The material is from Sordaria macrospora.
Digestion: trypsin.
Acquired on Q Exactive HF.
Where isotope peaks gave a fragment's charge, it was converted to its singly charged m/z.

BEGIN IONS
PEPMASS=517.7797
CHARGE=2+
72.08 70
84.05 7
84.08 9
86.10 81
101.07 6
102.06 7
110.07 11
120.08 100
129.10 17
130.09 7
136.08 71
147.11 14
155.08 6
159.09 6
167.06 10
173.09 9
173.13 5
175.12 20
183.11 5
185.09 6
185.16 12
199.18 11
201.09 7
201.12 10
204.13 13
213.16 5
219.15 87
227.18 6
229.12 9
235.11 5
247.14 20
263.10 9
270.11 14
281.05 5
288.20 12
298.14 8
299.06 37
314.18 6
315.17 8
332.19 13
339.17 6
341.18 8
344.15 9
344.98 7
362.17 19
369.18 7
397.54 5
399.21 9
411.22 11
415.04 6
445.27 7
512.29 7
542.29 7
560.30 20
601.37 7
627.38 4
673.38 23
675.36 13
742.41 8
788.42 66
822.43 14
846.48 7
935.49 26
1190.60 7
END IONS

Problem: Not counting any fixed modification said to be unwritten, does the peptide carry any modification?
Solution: Yes, modified as follows: formylation on S5.

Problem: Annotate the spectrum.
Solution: imm V at 72.08, imm Q-NH3 at 84.05, imm K-NH3 at 84.08, imm L/I at 86.10, imm Q at 101.07, imm F at 120.08, y(1)-H2O at 129.10, y(1)-NH3 at 130.09, y(1) at 147.11, int. DI-CO at 201.12, y(2) at 204.13, a(2) at 219.15, int. DI at 229.12, int. FD-CO at 235.11, b(2) at 247.14, int. FD at 263.10, y(3)-H2O at 314.18, y(3)-NH3 at 315.17, y(3) at 332.19, int. DIS(+27.99) at 344.15, b(3) at 362.17, y(4) at 445.27, y(5)-H2O at 542.29, y(5) at 560.30, y(6) at 673.38, y(7) at 788.42, y(8) at 935.49

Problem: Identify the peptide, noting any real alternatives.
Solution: VFDIS(+27.99)LQGK
ID confidence: 0.90
Not ruled out: none close

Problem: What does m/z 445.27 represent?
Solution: At m/z 445.27: y(4), corresponding to the last 4 residues (LQGK), charge 1+.